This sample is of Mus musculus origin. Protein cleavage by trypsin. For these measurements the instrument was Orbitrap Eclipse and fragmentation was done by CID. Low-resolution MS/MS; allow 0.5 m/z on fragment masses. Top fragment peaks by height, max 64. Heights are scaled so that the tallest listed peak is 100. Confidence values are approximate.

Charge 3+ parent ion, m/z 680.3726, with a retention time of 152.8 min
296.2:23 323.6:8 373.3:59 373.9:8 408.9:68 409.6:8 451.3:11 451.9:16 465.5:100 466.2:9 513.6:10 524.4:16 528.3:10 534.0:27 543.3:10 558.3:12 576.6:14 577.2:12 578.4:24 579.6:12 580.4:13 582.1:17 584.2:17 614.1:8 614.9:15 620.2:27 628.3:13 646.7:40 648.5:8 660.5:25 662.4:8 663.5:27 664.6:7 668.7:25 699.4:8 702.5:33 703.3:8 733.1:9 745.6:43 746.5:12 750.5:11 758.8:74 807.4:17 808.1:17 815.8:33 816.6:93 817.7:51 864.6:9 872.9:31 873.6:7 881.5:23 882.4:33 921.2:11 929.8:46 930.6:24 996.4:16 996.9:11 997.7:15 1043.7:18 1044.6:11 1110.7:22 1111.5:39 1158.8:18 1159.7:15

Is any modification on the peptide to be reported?
Yes; a TMTpro tag on the N-terminus.

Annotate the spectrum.
296.2 [y2 +NY], 524.4 [y4 +DL], 881.5 [y7 +PFI], 996.4 [y8 +D], 1110.7 [y9 +N], 646.7 [b3 +[TMTpro]-VEI], 745.6 [b4 +V], 816.6 [b5 +A], 1043.7 [b7 +IN], 1158.8 [b8 +D], 758.8 [b11++ +PFI], 815.8 [b12++ +D], 872.9 [b13++ +L], 513.6 [b7-H2O++], 929.8 [b14++ or b6], 746.5 [b4 13C], 817.7 [b5 13C], 1044.6 [b7 13C], 1159.7 [b8 13C]

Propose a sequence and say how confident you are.
[TMTpro]-VEIVAINDPFIDLNY (0.99)

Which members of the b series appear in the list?
b3, b4, b5, b7, b8, b11, b12 and b13.

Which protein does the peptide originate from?
Glyceraldehyde-3-phosphate dehydrogenase (Gapdh, P16858), residues 26 to 40 (not unique: other genes encoding it, 2).

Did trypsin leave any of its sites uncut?
Zero missed sites.

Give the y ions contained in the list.
y2, y4, y7, y8 and y9.